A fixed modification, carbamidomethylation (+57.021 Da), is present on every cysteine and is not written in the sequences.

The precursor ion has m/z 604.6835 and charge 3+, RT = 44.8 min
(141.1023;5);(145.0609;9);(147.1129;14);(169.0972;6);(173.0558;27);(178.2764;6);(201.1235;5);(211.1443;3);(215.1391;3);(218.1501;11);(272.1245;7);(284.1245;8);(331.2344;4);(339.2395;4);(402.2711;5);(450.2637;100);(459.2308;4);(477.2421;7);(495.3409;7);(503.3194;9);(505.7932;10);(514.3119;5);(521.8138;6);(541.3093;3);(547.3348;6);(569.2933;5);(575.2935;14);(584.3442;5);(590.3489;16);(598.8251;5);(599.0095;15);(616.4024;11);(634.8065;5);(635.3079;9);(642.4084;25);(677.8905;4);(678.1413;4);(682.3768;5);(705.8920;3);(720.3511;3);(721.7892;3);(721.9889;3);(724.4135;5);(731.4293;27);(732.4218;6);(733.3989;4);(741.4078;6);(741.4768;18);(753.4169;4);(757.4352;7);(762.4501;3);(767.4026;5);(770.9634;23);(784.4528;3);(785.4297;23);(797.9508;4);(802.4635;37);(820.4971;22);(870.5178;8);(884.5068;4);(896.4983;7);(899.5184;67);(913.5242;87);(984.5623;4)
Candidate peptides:
  [Carbamyl]-EVFRPLKPADLTALAK [90%]
Formula: C83H138N22O23 | Calculated monoisotopic mass: 1811.0305 Da | Matched intensity: 79% | Bonds covered: 13 of 15 | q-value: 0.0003 | Residues the ladder does not order: F3-R4, P5-L6
Matched peaks: 450.26 (y9^2); 913.52 (b7); 899.52 (y9); 802.46 (y8); 731.43 (y7); 173.06 (b1); 785.43 (b6); 770.96 (y14^2); 820.50 (y15^2); 599.01 (prec-NH3^3); 147.11 (y1); 575.29 (b4); 218.15 (y2); 616.40 (y6); 505.79 (b8^2); 145.06 (a1); 503.32 (y5); 284.12 (internal PAD); 272.12 (b2); 896.50 (b7-NH3); 757.44 (a6); 495.34 (internal RPLK); 741.41 (b13^2); 169.10 (internal PA); 547.33 (y15^3); 598.83 (b10^2); 514.31 (y10^2); 569.29 (internal PADLTA); 141.10 (internal PA-CO); 201.12 (y2-NH3); 402.27 (y4); 331.23 (y3); 339.24 (internal PLK); 797.95 (b14^2); 762.45 (y14-NH3^2); 211.14 (internal PL); 784.45 (y8-H2O); 215.14 (internal LT); 541.31 (b9^2); 705.89 (b12^2)

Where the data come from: Organisms in this study: Homo sapiens and Mus musculus. The study asks how the dioxygenase JMJD5 acts on its targets and identifies arginine hydroxylation of ISY1, which then inhibits PRMT6. These runs analyse ISY1 in the presence of wild-type or catalytically dead JMJD5, in triplicate, presumably to detect the JMJD5-dependent hydroxylation. Sample conditions: genotype: JMJD5 catalytically dead mutant. The proteins underwent trypsin digestion. Instrument: Orbitrap Fusion Lumos (fragmentation by HCD).